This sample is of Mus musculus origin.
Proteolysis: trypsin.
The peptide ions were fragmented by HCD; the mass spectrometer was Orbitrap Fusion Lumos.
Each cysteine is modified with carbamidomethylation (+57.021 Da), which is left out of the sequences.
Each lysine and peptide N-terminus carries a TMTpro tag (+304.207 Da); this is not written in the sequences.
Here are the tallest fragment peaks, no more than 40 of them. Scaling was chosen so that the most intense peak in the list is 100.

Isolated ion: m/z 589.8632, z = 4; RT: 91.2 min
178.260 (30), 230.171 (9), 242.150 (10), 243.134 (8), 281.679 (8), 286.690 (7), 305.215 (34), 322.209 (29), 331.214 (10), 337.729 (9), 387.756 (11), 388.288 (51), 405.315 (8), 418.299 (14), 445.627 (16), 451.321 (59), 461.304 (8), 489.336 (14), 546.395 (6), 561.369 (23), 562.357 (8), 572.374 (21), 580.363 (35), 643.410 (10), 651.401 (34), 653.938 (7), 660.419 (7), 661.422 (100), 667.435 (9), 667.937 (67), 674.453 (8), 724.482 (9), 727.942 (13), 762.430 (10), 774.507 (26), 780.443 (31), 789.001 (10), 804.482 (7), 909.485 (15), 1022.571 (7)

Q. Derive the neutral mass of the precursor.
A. 2355.424 Da, i.e. (m/z − 1.00728) × 4.

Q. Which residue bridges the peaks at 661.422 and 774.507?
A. The two peaks differ by 113.085; this matches leucine or isoleucine (L/I), residue mass 113.084.

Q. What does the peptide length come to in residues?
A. 13 amino acid residues.

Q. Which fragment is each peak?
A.
451.321,y1
580.363,y2
651.401,y3
780.443,y4
909.485,y5
1022.571,y6
727.942,y7++
418.299,b1
489.336,b2
661.422,b4
774.507,b5
667.937,b7++
724.482,b8++
789.001,b9++
562.357,y2-H2O
281.679,y2-H2O++
762.430,y4-H2O
572.374,b3-H2O
643.410,b4-H2O
242.150,internal LQ
243.134,internal LE
546.395,internal KL
561.369,internal QK
674.453,internal LQK
804.482,internal KLEE
305.215,tag ion

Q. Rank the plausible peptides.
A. LATALQKLEEAEK (prob. 99%)